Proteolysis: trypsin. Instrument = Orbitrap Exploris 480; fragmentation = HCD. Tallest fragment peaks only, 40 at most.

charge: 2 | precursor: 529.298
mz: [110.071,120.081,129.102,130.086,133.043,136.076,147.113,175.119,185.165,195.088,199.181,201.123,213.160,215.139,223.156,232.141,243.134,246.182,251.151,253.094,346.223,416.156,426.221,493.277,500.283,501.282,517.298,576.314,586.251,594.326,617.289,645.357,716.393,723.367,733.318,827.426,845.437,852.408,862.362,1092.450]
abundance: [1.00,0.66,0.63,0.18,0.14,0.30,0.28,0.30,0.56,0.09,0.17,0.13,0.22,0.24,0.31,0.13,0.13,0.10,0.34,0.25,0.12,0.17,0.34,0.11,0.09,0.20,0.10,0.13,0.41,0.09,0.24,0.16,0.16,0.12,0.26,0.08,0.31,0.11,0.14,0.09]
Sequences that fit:
1. LVEAGAGVDVK: 99%
Theoretical neutral mass: 1056.5815 Da; Matched intensity: 29%; Bond coverage: 6 of 10; From protein: Large ribosomal subunit protein bL12 (rplL, A0A857DH65); Residues: 115-125
Peak assignments: 129.10 = y1-H2O, 130.09 = y1-NH3, 147.11 = y1, 185.17 = a2, 213.16 = b2, 246.18 = y2, 517.30 = y5, 645.36 = y7, 716.39 = y8, 827.43 = y9-H2O, 845.44 = y9